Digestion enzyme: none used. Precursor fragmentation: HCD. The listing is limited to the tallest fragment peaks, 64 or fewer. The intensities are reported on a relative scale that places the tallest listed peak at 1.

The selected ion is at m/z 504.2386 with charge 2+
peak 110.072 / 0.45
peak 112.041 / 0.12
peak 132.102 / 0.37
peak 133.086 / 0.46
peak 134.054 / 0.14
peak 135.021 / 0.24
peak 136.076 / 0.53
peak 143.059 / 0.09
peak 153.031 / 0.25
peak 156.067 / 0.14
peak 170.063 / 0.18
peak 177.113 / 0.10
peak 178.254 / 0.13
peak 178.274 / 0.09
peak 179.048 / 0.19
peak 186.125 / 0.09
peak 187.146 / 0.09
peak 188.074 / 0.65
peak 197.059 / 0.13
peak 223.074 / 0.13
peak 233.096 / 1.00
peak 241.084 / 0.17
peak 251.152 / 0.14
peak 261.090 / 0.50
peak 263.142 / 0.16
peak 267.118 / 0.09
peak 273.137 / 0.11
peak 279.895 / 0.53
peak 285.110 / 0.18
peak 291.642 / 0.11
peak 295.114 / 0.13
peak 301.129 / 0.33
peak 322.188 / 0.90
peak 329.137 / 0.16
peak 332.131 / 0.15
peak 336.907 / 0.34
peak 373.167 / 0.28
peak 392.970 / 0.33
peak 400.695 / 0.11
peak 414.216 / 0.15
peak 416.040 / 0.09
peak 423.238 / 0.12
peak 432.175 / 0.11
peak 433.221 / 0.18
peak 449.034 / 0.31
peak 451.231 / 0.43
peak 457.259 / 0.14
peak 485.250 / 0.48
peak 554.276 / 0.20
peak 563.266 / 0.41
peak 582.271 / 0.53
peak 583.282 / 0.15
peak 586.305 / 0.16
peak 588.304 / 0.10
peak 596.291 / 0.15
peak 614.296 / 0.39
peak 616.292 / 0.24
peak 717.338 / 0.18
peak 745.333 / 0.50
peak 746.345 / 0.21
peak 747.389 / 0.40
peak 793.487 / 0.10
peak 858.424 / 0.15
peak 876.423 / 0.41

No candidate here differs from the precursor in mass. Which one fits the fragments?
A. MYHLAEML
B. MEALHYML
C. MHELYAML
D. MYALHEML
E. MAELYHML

MEALHYML, labeled B. b and y ions matched: 8 for A, 11 for B, 5 for C, 7 for D and 7 for E.

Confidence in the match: 0.99
Fragment matches:
132.102 → y(1)+
263.142 → y(2)+
563.266 → y(4)+
747.389 → y(6)+
876.423 → y(7)+
261.090 → b(2)+
332.131 → b(3)+
582.271 → b(5)+
291.642 → b(5)++
745.333 → b(6)+
373.167 → b(6)++
858.424 → y(7)-H2O+
233.096 → a(2)+
554.276 → a(5)+
717.338 → a(6)+
322.188 → int. ALH
414.216 → int. LHY
451.231 → int. EALH
485.250 → int. ALHY
110.072 → imm. H
136.076 → imm. Y